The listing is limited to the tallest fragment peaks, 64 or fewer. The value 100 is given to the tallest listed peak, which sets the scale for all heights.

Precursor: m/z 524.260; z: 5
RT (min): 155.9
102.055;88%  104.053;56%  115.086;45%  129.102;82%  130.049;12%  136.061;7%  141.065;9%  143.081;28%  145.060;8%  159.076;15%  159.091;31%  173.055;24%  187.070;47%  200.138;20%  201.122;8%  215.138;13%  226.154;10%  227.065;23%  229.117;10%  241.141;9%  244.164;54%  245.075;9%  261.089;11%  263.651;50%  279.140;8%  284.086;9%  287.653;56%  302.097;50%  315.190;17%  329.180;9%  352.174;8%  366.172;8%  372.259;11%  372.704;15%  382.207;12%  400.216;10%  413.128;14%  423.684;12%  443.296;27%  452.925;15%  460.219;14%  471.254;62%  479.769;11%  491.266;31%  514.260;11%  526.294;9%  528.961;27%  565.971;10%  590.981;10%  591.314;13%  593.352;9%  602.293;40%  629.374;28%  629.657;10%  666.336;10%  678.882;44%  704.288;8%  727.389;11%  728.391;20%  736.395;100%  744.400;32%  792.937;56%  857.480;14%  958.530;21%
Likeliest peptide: AAKEAMEDGEIDGNKVTLDWAKPK via the M+1 peak (0.90)
Modified residues: none
Chemical formula: C113H182N30O39S
Calculated monoisotopic mass: 2615.2901 Da
Share of listed intensity explained: 83%
Protein match: Nucleolin (NCL, P19338)
Taxon: Homo sapiens
Precursor neutral mass: 2616.264 Da (M+1 peak)
Order not fixed by the main ion series: K3-E4, G9-E10, G13-N14, K15-V16, P23-K24
Ions assigned: imm(E) = 102.06, imm(M) = 104.05, a2 = 115.09, y1-H2O = 129.10, b2 = 143.08, int. DG-CO = 145.06, int. GE-CO = 159.08, imm(W) = 159.09, int. DG = 173.06, int. GE = 187.07, int. AK = 200.14, int. VT = 201.12, int. TL = 215.14, y2-H2O = 226.15, int. ED-H2O = 227.07, int. ID = 229.12, y2 = 244.16, int. ED = 245.08, int. ME = 261.09, int. EDG-H2O = 284.09, int. EDG = 302.10, y5++ = 315.19, int. AKE = 329.18, b7++ = 366.17, y3 = 372.26, y6++ = 372.70, b4-H2O = 382.21, b4 = 400.22, b8++ = 423.68, y4 = 443.30, y12+++ = 452.93, int. KEAM = 460.22, b5 = 471.25, y8++ = 479.77, y13+++ = 491.27, y14+++ = 528.96, y16+++ = 590.98, y16+++ isotope = 591.31, y10++ = 593.35, b6 = 602.29, y5 = 629.37, y12++ = 678.88, y13++ = 736.40, y6 = 744.40, y14++ = 792.94, y7 = 857.48, y8 = 958.53

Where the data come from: The sample comes from Homo sapiens. The sample: strain: K562; material: nuclei; treatment: UV crosslinking; dose: 0.4 J/cm2 UVC; extract: serial poly(A) RNA interactome capture; method: nanoLC-MS/MS Q Exactive Plus, data-dependent; fraction: strong anion exchange pH 3. Digestion enzyme: trypsin. Fragment ions were generated by HCD.